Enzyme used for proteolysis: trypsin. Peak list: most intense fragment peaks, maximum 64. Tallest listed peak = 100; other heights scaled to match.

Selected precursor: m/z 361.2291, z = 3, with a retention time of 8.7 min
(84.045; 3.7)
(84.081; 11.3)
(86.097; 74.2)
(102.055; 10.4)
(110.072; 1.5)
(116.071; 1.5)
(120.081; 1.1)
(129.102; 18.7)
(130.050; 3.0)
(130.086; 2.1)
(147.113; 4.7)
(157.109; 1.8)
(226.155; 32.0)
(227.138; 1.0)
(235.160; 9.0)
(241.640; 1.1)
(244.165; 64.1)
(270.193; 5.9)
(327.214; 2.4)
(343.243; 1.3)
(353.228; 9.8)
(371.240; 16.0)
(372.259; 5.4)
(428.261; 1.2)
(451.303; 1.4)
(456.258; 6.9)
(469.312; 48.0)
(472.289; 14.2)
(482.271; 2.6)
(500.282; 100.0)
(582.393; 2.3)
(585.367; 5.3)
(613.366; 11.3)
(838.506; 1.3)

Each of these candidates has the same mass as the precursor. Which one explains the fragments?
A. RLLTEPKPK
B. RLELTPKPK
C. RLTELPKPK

Answer: C, RLTELPKPK.

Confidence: firm
Assignments:
84.045,immonium E-H2O
84.081,immonium K-NH3
86.097,immonium L/I
102.055,immonium E
129.102,y1-H2O
130.086,y1-NH3
147.113,y1
226.155,y2-H2O
227.138,y2-NH3
235.160,y4++
241.640,b4-H2O++
244.165,y2
270.193,b2
343.243,a3
353.228,b3-H2O
371.240,b3
372.259,y3
451.303,y4-H2O
469.312,y4
472.289,a4
482.271,b4-H2O
500.282,b4
582.393,y5
585.367,a5
613.366,b5
838.506,b7